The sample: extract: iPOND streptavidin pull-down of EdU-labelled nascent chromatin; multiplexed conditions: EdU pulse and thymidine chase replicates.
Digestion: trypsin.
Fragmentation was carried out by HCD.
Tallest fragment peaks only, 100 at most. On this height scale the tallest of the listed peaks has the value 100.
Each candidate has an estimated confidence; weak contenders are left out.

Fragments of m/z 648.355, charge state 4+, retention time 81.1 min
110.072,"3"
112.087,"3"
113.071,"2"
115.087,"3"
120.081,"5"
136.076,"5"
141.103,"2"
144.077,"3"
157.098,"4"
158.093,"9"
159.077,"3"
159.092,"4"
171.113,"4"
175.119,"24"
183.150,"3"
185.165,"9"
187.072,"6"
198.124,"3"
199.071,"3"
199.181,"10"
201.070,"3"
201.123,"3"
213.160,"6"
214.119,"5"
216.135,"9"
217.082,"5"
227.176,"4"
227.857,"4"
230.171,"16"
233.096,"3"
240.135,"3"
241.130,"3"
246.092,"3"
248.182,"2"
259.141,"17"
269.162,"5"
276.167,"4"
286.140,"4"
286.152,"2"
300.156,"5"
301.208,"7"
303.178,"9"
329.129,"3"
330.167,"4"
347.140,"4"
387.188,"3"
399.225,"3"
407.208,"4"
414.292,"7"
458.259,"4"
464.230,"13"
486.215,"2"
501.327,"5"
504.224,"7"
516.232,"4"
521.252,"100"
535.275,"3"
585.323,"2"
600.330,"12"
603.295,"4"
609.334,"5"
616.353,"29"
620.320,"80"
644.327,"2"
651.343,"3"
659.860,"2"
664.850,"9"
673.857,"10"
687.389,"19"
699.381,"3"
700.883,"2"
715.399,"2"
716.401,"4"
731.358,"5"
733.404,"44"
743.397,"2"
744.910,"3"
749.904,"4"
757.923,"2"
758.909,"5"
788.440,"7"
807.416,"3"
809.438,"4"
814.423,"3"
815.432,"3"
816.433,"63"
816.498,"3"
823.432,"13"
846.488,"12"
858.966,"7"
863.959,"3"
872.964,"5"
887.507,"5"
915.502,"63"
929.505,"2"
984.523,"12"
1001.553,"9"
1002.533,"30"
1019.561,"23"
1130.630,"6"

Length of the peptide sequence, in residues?
Number of residues: 23.

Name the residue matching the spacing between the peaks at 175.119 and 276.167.
The gap equals 101.048 and corresponds to threonine (T), which has a residue mass of 101.048.

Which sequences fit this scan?
ALSDAEVSK[+229.1629]SEIGEVLLVGGMTR
Reliability: confident

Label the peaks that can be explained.
521.252 (y5); 620.320 (y6); 733.404 (y7); 175.119 (y1); 259.141 (y2-NH3); 230.171 (whole tag); 464.230 (y4); 823.432 (b14 2+); 600.330 (b10-H2O 2+); 846.488 (y8); 673.857 (b11 2+); 199.181 (internal LL-CO); 664.850 (b11-H2O 2+); 185.165 (internal VL-CO); 158.093 (y1-NH3); 504.224 (y5-NH3); 213.160 (internal VL); 187.072 (internal DA); 1130.630 (b9); 300.156 (internal AEV); 217.082 (internal SE); 758.909 (b13 2+); 872.964 (b15 2+); 609.334 (b10 2+); 214.119 (internal VGG); 171.113 (internal IG); 157.098 (internal VG); 603.295 (y6-NH3); 347.140 (internal GGMT); 276.167 (y2); 330.167 (internal SEI); 286.140 (internal GEV); 407.208 (y3); 749.904 (b13-H2O 2+); 227.176 (internal LL); 387.188 (b4); 246.092 (internal GGM); 863.959 (b15-H2O 2+); 112.087 (immonium R-NH3); 399.225 (internal IGEV); 159.077 (internal DA-CO); 233.096 (internal MT); 814.423 (b14-H2O 2+); 201.123 (internal LS); 199.071 (internal SE-H2O); 715.399 (y7-H2O); 929.505 (b16 2+)